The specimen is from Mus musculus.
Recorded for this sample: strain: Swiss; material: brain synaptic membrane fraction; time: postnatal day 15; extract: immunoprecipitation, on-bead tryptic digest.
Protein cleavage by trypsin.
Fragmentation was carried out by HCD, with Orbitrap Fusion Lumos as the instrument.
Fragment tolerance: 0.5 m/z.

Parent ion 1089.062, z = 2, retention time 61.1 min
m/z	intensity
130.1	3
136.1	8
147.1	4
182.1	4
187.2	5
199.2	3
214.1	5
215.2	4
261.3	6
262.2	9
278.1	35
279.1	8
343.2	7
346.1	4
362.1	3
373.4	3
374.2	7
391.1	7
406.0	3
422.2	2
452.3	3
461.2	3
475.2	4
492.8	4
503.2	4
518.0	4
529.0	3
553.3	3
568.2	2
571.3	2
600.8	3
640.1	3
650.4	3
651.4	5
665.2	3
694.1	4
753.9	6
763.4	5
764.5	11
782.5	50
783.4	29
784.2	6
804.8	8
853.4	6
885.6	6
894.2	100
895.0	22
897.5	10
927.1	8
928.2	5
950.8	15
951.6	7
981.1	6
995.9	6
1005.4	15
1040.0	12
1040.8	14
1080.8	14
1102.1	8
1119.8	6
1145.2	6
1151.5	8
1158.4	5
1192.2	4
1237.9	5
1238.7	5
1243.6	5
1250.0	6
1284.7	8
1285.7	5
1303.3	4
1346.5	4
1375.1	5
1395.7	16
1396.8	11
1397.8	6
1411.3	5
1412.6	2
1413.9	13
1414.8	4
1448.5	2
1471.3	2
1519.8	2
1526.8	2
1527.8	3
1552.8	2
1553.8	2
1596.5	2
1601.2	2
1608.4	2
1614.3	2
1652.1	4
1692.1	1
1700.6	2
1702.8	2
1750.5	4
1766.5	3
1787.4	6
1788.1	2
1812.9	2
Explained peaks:
147.1: y1 +K
262.2: y2 +D
475.2: y4 +NV
782.5: y7 +PPL
897.5: y8 +D
1284.7: y12
1413.9: y13 +E
894.2: y16++ +PYI
950.8: y17++ +I
278.1: b2 +YN
391.1: b3 +I
651.4: b5 +PY
764.5: b6 +I
1395.7: b12
130.1: y1-NH3
343.2: y3-H2O
571.3: y5-NH3
374.2: b3-NH3
1080.8: precursor-NH3++
783.4: y7 isotope
1285.7: y12 isotope
1396.8: b12 isotope
1414.8: y13 isotope
Possible identities:
#1 YNIPYIETSAKDPPLNVDK [99%]
Mods: none; Bonds covered: 10 of 18; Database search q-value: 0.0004; Protein match: Ras-related protein M-Ras (Mras, O08989); Location: 148-166; Taxon: Mus musculus; Neutral mass: 2176.109 Da; Order taken from the database: Y1-N2, P4-Y5, T8-K11, P13-L15, N16-V17